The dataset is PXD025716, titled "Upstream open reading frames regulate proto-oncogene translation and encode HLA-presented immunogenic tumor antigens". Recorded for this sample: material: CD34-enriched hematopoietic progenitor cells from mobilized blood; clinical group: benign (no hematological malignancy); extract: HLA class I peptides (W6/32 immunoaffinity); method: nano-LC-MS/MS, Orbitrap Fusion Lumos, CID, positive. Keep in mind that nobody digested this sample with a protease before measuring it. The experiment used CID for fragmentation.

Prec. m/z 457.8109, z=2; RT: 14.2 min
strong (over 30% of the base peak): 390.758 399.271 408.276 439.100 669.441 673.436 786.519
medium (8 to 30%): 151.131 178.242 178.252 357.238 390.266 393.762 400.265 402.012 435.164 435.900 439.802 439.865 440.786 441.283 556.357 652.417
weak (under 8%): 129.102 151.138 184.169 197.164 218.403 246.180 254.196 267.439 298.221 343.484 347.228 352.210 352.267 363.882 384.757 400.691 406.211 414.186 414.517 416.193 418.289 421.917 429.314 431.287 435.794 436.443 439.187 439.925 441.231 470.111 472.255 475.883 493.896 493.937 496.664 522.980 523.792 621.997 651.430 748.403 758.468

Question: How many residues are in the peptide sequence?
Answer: Residue count: 8.

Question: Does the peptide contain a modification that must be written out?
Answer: Nope.

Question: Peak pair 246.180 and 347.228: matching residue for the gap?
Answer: The residue mass of threonine (T) is 101.048, which matches the gap of 101.048.

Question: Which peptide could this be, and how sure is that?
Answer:
  KLARVTKV (secure, 99%)

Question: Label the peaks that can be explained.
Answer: 246.180 = y2, 347.228 = y3, 384.757 = y7-H2O²⁺, 390.266 = b7-H2O²⁺, 390.758 = b7-NH3²⁺, 393.762 = y7²⁺, 399.271 = b7²⁺, 651.430 = b6-H2O, 652.417 = b6-NH3, 669.441 = b6, 673.436 = y6, 786.519 = y7

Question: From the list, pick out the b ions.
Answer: b6 and b7.